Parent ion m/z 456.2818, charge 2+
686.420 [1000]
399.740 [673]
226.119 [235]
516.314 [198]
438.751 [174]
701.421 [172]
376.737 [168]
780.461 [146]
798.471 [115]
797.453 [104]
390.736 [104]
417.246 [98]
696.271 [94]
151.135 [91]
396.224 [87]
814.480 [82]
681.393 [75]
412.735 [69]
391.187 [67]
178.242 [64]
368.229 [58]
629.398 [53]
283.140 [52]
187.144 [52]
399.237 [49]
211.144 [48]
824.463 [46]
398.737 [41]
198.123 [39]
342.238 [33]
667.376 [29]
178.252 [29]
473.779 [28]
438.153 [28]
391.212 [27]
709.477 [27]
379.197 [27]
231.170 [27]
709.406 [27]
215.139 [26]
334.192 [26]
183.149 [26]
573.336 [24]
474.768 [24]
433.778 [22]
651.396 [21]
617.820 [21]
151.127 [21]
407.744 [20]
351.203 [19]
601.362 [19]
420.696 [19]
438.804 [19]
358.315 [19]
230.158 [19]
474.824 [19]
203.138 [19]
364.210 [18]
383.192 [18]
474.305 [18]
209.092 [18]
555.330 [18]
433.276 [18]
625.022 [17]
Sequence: LPGDKGLVL, confident, 99%
Share of listed intensity explained: 28%
Bonds covered: 5 of 8
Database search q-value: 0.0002
Residues whose order the peaks leave open: G3-D4, K5-L7
Interpreted peaks: {"y2 +VL": 231.170, "y7": 701.421, "y8 +P": 798.471, "y8++": 399.740, "b2 +LP": 211.144, "b4 +GD": 383.192, "b7 +KGL": 681.393, "b8 +V": 780.461, "b8++": 390.736, "a2": 183.149}

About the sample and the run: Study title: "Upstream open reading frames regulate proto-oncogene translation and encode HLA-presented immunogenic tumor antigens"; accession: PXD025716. The sample was prepared from Homo sapiens. These are peptides measured without any protease digest. Dissociation method: CID.